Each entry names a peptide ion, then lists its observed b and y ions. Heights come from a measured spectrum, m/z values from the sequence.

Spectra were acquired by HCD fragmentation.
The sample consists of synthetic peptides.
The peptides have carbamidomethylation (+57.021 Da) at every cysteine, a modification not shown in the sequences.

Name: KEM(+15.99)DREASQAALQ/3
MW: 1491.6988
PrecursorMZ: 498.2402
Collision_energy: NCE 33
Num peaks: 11
147.076 14 y1+
260.160 3 y2+
438.698 2 b7++
482.214 4 b8++
546.243 33 b9++
581.761 84 b10++
617.280 100 b11++
618.288 17 y11++
673.822 15 b12++
876.388 1 b7+
1233.553 2 b11+

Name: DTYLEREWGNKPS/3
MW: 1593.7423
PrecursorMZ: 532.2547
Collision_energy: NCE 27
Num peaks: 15
106.050 4 y1+
203.103 28 y2+
217.082 54 b2+
331.198 3 y3+
380.145 5 b3+
487.246 10 y8++
493.229 2 b4+
502.262 9 y5+
551.767 44 y9++
608.309 79 y10++
688.341 5 y6+
689.841 100 y11++
740.365 2 y12++
745.357 3 b12++
907.416 3 b7+

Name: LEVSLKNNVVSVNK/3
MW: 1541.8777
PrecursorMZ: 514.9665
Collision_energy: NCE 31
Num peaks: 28
147.113 22 y1+
243.134 100 b2+
261.156 37 y2+
273.666 2 y5++
342.202 6 b3+
360.224 11 y3+
429.234 4 b4+
447.256 43 y4+
449.753 5 b8++
499.287 4 b9++
501.291 23 y9++
546.325 56 y5+
557.833 16 y10++
592.338 2 b11++
601.349 46 y11++
641.872 6 b12++
645.393 13 y6+
650.883 99 y12++
670.413 1 b6+
715.404 30 y13++
759.436 8 y7+
784.456 3 b7+
873.479 17 y8+
898.499 10 b8+
997.568 2 b9+
1001.574 6 y9+
1114.658 2 y10+
1201.690 2 y11+

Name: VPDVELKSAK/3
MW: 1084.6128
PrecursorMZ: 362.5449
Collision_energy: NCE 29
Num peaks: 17
147.113 51 y1+
197.128 7 b2+
218.150 20 y2+
273.684 29 y5++
305.182 90 y3+
312.155 55 b3+
338.205 3 y6++
387.740 25 y7++
411.224 2 b4+
433.277 55 y4+
445.253 39 y8++
493.779 94 y9++
540.266 2 b5+
546.361 65 y5+
675.404 92 y6+
774.472 69 y7+
889.499 100 y8+

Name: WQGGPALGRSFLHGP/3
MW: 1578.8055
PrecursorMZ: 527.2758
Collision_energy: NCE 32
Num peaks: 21
116.071 14 y1+
173.092 53 y2+
310.151 43 y3+
315.145 19 b2+
372.167 2 b3+
423.235 4 y4+
435.733 5 y8++
492.275 7 y9++
527.793 6 y10++
570.303 2 y5+
576.320 31 y11++
604.830 15 y12++
633.341 100 y13++
657.336 2 y6+
697.370 22 y14++
704.368 1 b13++
870.458 12 y8+
983.542 5 y9+
1054.579 2 y10+
1151.632 2 y11+
1208.653 1 y12+

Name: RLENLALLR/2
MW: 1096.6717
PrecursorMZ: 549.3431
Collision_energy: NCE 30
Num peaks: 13
175.119 100 y1+
288.203 6 y2+
349.203 8 b6++
399.235 19 b3+
472.324 6 y4+
513.278 8 b4+
626.362 12 b5+
697.399 33 b6+
699.451 27 y6+
810.483 58 b7+
828.494 12 y7+
923.567 59 b8+
941.578 31 y8+

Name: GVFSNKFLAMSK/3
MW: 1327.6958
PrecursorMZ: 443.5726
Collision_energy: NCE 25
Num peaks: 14
147.113 6 y1+
157.097 13 b2+
234.145 10 y2+
365.185 7 y3+
412.739 2 y7++
436.222 14 y4+
469.760 9 y8++
513.276 27 y9++
549.307 8 y5+
586.810 100 y10++
696.375 10 y6+
780.404 5 b7+
824.470 3 y7+
938.513 3 y8+